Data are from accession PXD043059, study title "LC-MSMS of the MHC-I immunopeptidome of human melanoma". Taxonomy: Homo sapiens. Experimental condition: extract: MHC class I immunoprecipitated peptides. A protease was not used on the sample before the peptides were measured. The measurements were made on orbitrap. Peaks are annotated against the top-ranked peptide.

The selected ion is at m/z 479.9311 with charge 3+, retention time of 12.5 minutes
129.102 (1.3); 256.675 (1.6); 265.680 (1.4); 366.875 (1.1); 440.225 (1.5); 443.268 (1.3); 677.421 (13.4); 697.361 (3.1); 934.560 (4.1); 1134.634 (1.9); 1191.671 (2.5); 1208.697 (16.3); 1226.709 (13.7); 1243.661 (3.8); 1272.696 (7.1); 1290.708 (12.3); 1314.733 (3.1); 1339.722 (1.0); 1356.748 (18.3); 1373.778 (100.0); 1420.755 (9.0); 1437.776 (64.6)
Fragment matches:
- 677.42: y5
- 934.56: y7
- 1134.63: y9
- 1272.70: b10
- 440.23: b4-CH4SO
- 697.36: b6-CH4SO
- 1208.70: b10-CH4SO
- 1437.78: parent
Candidates:
* RM[Oxidation]AEKEARRKF 0.90
Elemental formula: C60H104N22O17S
Share of listed intensity explained: 40%
Cleavages seen: 4 of 10
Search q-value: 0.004
From protein: Serine/threonine-protein kinase SIK3 (SIK3, Q9Y2K2)
Residues: 159-169
Organism: Homo sapiens
Measured neutral mass: 1436.771 Da
Residues whose order the peaks leave open: R1-M2, A3-E4, K5-E6, A7-K10